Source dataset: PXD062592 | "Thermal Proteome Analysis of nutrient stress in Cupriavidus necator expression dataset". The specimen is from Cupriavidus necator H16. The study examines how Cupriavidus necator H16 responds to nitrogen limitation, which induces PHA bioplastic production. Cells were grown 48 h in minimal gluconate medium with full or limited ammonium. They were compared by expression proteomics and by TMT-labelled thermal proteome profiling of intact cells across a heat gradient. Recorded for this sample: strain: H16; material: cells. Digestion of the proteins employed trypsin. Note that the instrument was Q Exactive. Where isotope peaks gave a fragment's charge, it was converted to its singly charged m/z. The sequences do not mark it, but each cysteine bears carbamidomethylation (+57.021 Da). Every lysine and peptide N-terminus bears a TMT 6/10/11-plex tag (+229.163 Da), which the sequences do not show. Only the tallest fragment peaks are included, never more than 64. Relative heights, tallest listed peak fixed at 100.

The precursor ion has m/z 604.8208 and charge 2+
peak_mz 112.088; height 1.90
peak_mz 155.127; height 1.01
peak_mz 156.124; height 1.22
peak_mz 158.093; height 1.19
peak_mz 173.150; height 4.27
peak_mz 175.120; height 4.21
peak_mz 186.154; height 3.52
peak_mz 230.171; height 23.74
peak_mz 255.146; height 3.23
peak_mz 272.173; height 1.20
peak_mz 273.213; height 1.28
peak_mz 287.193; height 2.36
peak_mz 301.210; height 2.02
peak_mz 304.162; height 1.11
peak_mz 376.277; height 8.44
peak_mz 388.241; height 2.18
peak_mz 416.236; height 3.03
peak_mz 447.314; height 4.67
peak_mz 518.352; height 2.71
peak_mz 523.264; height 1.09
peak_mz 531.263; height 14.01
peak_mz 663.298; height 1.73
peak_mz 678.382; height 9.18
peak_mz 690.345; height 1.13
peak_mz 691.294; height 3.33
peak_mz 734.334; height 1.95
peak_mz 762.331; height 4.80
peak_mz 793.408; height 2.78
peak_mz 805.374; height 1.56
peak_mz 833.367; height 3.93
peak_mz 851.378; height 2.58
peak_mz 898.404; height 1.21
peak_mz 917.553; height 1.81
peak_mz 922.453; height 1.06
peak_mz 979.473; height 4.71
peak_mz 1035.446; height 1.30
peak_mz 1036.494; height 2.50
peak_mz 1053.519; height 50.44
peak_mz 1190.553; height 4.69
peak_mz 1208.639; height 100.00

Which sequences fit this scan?
GEDCAAK
Confidence in the match: confident, 99%

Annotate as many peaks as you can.
y1 = 376.277 | y2 = 447.314 | y3 = 518.352 | y4 = 678.382 | y5 = 793.408 | y6 = 922.453 | b1 = 287.193 | b2 = 416.236 | b3 = 531.263 | b4 = 691.294 | b5 = 762.331 | b6 = 833.367 | a2 = 388.241 | a4 = 663.298 | a5 = 734.334 | a6 = 805.374 | precursor = 1208.639 | cleaved tag = 230.171

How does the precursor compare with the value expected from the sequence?
The theoretical m/z is 604.8209, which gives an error of -0.2 ppm.

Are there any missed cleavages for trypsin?
None.